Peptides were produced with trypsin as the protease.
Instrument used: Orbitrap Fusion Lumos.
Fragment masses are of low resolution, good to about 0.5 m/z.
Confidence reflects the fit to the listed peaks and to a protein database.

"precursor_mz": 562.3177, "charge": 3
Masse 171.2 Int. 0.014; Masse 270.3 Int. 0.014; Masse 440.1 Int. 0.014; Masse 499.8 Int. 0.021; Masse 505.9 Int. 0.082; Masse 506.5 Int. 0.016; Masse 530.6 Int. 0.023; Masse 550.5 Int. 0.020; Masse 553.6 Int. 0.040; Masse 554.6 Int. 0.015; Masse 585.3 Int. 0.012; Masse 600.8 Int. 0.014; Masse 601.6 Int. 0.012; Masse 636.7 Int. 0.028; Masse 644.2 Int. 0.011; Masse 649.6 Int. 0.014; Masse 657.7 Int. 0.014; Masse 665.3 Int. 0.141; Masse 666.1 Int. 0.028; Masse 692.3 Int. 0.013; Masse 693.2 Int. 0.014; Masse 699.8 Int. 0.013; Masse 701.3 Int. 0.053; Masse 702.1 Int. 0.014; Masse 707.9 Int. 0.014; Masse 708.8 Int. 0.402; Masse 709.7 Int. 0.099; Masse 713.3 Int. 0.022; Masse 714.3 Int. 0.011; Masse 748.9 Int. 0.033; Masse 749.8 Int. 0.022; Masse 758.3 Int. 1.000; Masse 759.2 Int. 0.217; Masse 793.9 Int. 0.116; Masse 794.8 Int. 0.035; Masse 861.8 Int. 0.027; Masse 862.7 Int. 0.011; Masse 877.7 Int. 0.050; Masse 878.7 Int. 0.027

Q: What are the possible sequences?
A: VAVSGAAGTISNHLLFK (confidence 0.99)

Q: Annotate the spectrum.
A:
  505.9 y(15)+++ or b(12)-H2O++
  636.7 y(12)++
  665.3 y(13)++
  708.8 y(14)++
  748.9 y(15)-H2O++
  758.3 y(15)++
  793.9 y(16)++

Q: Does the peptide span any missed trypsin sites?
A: Zero missed sites.

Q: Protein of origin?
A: malate dehydrogenase (NADP(+)) (SELMODRAFT_175392, D8RY96), residues 106 to 122; the same sequence is also encoded elsewhere (other genes: 1).

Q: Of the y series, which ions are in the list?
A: y12, y13, y14, y15 and y16.

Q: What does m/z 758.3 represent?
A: The ion at m/z 758.3 is y(15)++, corresponding to the last 15 residues (VSGAAGTISNHLLFK), charge 2+.